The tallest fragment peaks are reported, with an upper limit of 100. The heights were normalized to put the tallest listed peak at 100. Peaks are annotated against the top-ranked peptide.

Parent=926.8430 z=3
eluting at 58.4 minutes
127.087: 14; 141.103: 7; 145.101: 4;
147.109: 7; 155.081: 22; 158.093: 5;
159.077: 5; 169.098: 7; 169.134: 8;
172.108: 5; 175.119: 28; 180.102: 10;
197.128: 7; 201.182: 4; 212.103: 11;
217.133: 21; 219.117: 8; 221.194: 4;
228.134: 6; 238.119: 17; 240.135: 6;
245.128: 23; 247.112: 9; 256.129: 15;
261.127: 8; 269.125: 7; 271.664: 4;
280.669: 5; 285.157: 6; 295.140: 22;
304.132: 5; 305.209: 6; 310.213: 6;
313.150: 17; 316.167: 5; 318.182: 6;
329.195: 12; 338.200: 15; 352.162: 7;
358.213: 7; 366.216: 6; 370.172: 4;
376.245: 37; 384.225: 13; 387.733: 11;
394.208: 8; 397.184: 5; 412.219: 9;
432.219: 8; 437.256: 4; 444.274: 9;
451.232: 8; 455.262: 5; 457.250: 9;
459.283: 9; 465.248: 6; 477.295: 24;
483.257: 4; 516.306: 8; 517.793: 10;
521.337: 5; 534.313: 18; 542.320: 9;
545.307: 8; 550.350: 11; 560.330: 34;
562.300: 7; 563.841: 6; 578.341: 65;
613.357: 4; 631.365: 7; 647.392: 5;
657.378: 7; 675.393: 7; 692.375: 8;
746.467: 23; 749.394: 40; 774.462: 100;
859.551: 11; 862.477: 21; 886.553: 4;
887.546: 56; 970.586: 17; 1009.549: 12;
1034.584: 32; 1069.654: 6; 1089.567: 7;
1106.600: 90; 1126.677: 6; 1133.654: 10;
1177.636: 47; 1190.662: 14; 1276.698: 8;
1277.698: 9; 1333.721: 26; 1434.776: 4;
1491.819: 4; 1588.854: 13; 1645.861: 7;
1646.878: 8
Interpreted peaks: [(175.119, "y1"), (432.219, "y3"), (545.307, "y4"), (692.375, "y5"), (749.394, "y6"), (862.477, "y7"), (1009.549, "y8"), (1106.600, "y9"), (1177.636, "y10"), (1276.698, "y11"), (1333.721, "y12"), (1434.776, "y13"), (1491.819, "y14"), (1588.854, "y15"), (1645.861, "y16"), (376.245, "b1"), (477.295, "b2"), (578.341, "b3"), (675.393, "b4"), (774.462, "b5"), (887.546, "b6"), (1034.584, "b7"), (1133.654, "b8"), (1190.662, "b9"), (158.093, "y1-NH3"), (1089.567, "y9-NH3"), (459.283, "b2-H2O"), (560.330, "b3-H2O"), (657.378, "b4-H2O"), (970.586, "b7-CH4SO"), (1069.654, "b8-CH4SO"), (1126.677, "b9-CH4SO"), (550.350, "a3"), (746.467, "a5"), (859.551, "a6"), (127.087, "int GP-CO"), (141.103, "int AP-CO"), (155.081, "int GP"), (159.077, "int GT"), (169.098, "int AP"), (169.134, "int PV-CO"), (197.128, "int PV"), (212.103, "int GPG"), (217.133, "int PF-CO"), (219.117, "int M(ox)V-CO"), (228.134, "int GVA"), (238.119, "int PGT-H2O"), (245.128, "int PF"), (247.112, "int M(ox)V"), (256.129, "int PGT"), (261.127, "int IM(ox)"), (304.132, "int M(ox)VG"), (310.213, "int PVI"), (313.150, "int GPGT"), (316.167, "int APF"), (318.182, "int FIG"), (358.213, "int PFI"), (412.219, "int PGTGV"), (457.250, "int PVIM(ox)"), (465.248, "int FIGF"), (483.257, "int PGTGVA"), (562.300, "int PFIGF"), (1277.698, "y11 isotope"), (1646.878, "y16 isotope")]
Leading candidate: (itraq8)-ATTPVIM(ox)VGPGTGVAPFIGFIQER, 99%
PTMs: an iTRAQ 8-plex tag on the N-terminus and oxidation on M7
Formula: C120[13C]7H204N31[15N]O35S
Calculated mass: 2777.5093 Da
Error: -0.8 ppm
Cleavages seen: 22 of 23
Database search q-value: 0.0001
Protein: NADPH--hemoprotein reductase (A0A452FU96)
Protein positions: 251-274
Taxon: Capra hircus
Order not fixed by the main ion series: Q22-E23

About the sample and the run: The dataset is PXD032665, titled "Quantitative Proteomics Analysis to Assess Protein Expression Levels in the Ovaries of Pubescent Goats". The sample under study is from Capra hircus. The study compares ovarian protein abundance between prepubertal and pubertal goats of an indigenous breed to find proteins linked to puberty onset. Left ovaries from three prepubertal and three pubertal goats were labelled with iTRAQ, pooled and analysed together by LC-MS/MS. The sample: strain: Anhui white goat; material: ovary; itraq mix: prepubertal and pubertal ovaries. Proteolysis: trypsin. The instrument used was Q Exactive HF.